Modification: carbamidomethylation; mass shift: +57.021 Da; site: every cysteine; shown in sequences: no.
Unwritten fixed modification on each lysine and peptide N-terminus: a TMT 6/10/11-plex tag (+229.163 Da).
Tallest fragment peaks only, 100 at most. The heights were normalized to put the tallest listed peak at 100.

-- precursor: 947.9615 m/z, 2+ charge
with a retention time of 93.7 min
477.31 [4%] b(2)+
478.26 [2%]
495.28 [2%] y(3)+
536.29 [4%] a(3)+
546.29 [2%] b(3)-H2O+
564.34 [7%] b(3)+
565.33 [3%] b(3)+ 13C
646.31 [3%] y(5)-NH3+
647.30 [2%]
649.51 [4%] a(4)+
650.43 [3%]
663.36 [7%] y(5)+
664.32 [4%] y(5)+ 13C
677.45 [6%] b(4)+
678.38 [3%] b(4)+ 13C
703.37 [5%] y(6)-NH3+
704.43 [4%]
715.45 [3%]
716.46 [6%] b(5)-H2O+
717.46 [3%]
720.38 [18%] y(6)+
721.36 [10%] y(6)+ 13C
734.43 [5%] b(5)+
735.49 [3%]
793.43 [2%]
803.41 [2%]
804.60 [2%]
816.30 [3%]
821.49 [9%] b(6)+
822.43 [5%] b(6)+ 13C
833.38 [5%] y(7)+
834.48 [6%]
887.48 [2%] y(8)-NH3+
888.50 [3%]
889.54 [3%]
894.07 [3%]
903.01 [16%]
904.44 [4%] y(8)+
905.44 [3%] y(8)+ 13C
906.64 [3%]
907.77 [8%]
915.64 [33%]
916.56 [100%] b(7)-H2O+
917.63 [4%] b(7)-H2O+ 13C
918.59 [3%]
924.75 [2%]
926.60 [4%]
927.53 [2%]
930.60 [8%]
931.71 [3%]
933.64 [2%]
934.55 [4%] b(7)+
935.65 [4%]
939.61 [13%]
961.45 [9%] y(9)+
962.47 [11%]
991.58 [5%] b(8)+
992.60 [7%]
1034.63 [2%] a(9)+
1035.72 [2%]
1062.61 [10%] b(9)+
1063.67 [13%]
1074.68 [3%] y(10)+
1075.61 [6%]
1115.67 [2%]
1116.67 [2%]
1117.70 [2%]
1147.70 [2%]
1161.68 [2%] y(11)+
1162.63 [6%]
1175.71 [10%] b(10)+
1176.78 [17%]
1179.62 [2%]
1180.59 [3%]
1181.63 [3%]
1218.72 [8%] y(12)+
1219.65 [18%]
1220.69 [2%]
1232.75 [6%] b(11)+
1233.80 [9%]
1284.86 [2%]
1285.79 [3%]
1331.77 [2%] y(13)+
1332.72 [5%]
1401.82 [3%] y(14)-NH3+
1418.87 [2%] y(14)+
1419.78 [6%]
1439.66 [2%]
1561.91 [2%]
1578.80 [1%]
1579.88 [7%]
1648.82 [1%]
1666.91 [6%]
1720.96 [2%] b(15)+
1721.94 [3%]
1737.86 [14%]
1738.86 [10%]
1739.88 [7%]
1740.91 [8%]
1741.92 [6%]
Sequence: SCSLGSLGALGPACCR (secure)
Modifications: only the fixed ones
Chemical formula: C73[13C]4H132N23[15N]O25S3
Calculated monoisotopic mass: 1893.9062 Da
Intensity explained: 47%
Bond coverage: 12 of 15
Protein match: RISC-loading complex subunit TARBP2 (TARBP2, Q15633)
Residues: 281-296
Species: Homo sapiens
Precursor neutral mass: 1893.908 Da

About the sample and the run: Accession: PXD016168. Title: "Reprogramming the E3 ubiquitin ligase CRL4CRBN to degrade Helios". The sample is from Homo sapiens. Urea lysis, reduction/alkylation, methanol/chloroform precipitation, LysC/trypsin digestion, TMT 11-plex labelling, high-pH reversed-phase fractionation into 24 pooled fractions; nanoLC 190 min gradient on Orbitrap Fusion Lumos. The sample was digested using trypsin. Acquisition details: instrument Orbitrap Fusion Lumos, fragmentation CID. Fragments were measured at unit resolution, so match them within 0.5 m/z.